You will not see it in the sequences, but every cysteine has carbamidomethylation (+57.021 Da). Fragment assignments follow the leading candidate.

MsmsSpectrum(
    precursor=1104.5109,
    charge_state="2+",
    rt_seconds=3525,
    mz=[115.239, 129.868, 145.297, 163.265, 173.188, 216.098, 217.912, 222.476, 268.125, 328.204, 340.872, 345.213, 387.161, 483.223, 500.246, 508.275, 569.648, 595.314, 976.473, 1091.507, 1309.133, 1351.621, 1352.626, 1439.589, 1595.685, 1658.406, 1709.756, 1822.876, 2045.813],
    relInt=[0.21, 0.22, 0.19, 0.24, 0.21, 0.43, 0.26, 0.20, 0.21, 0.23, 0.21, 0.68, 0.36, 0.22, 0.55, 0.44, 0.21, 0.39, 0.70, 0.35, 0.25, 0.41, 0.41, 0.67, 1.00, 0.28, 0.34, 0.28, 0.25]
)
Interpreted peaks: y3 at 345.21, y4 at 508.28, y5 at 595.31, y8 at 976.47, y9 at 1091.51, y12 at 1439.59, y14 at 1595.69, b2 at 216.10, b4 at 387.16, b5 at 500.25, b5-NH3 at 483.22
Best match: NTGNLLGVCGMN[Deamidated]YFASYPTK (confidence 99%)
Formula: C97H146N24O31S2
Theoretical neutral mass: 2207.0027 Da
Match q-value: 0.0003

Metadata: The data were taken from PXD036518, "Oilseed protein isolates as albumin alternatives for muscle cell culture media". Experimental condition: organism: Glycine max; material: soybean protein isolate; extract: alkaline extraction, acid precipitation, soluble at pH 7.2, ultrafiltration 3 kDa. Peptides were generated by digestion with trypsin. The measurements used Orbitrap Exploris 480 as the mass spectrometer and HCD for fragmentation.